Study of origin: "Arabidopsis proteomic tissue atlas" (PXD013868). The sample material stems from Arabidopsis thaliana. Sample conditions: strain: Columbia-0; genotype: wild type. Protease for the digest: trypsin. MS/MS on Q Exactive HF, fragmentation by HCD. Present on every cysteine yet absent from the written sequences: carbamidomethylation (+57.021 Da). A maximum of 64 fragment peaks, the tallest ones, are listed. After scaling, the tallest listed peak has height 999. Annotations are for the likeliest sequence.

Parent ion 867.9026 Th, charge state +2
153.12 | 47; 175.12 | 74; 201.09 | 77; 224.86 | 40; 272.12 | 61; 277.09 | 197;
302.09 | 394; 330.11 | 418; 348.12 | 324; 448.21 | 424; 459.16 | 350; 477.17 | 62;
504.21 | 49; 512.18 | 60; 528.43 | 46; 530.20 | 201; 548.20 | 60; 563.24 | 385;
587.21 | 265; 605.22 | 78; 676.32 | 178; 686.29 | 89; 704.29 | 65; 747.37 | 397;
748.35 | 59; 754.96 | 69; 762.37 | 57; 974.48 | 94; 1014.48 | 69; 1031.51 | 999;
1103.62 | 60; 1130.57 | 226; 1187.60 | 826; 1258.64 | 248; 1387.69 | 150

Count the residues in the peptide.
Length: 17 residues.

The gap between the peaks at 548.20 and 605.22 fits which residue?
The residue mass of glycine (G) is 57.02, which matches the gap of 57.02.

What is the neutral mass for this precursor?
First m/z − 1.00728, then × 2: 1733.791 Da.

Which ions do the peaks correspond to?
y10 = 1031.51, y12 = 1187.60, y4 = 448.21, b3-H2O = 330.11, y7 = 747.37, y5 = 563.24, b4-H2O = 459.16, b3 = 348.12, b6-H2O = 587.21, y13 = 1258.64, y11 = 1130.57, b5-H2O = 530.20, internal M(+15.99)E = 277.09, y6 = 676.32, y14 = 1387.69, y9 = 974.48, b7-H2O = 686.29, b6 = 605.22, b2 = 201.09, y1 = 175.12, y10-NH3 = 1014.48, b7 = 704.29, b4 = 477.17, b5 = 548.20

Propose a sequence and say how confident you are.
EAM(+15.99)EAGVGNIAIDGSER, 99%

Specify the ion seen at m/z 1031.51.
m/z 1031.51 corresponds to y10, i.e. the last 10 residues (GNIAIDGSER), charge 1+.